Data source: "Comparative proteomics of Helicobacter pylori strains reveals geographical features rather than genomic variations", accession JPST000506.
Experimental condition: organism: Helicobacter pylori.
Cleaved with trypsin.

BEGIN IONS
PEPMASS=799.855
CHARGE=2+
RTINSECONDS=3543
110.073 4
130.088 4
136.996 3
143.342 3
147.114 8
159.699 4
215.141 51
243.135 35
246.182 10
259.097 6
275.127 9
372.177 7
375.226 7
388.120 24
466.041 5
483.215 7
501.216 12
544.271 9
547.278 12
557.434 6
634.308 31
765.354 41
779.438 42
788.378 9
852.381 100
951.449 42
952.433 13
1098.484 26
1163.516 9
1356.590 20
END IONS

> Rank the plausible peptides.
LEEEM[Oxidation]VSMSGDEVK - 0.90

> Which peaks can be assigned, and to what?
y1-NH3 at 130.088, y1 at 147.114, a2 at 215.141, b2 at 243.135, y2 at 246.182, b3 at 372.177, y3 at 375.226, b4-H2O at 483.215, b4 at 501.216, y5 at 547.278, y6 at 634.308, y7 at 765.354, y8 at 852.381, y9 at 951.449, y10 at 1098.484, y12 at 1356.590

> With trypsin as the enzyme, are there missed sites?
Missed sites: 0.

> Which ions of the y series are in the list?
y1, y2, y3, y5, y6, y7, y8, y9, y10 and y12.

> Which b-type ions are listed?
b2, b3 and b4.